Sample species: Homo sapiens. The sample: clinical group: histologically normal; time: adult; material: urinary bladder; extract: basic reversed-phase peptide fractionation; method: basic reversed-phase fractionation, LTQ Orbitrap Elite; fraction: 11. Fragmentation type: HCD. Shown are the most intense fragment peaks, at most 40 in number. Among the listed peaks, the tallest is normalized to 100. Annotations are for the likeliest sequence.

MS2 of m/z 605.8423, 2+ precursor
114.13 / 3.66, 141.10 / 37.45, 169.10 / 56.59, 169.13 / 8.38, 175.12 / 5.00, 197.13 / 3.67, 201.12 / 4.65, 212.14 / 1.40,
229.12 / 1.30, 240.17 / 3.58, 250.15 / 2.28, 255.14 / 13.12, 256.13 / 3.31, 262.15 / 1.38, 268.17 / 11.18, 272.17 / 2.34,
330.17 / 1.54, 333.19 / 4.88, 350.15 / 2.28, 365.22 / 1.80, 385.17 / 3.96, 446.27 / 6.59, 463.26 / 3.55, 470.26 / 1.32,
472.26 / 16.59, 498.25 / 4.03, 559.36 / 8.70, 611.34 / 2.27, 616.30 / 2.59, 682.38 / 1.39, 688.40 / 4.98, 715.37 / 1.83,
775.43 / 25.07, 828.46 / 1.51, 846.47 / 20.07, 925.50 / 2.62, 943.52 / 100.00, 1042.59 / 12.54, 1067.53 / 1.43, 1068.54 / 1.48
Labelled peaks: 446.27 -> y5, 559.36 -> y6, 688.40 -> y7, 775.43 -> y8, 846.47 -> y9, 943.52 -> y10, 1042.59 -> y11, 169.10 -> b2, 268.17 -> b3, 365.22 -> b4, 828.46 -> y9-H2O, 925.50 -> y10-H2O, 250.15 -> b3-H2O, 141.10 -> a2, 240.17 -> a3, 330.17 -> int(SEL)
Proposed sequence: APVPASELLASGV, very likely, 90%
Share of listed intensity explained: 76%; Taxon: Homo sapiens; Neutral mass: 1209.670 Da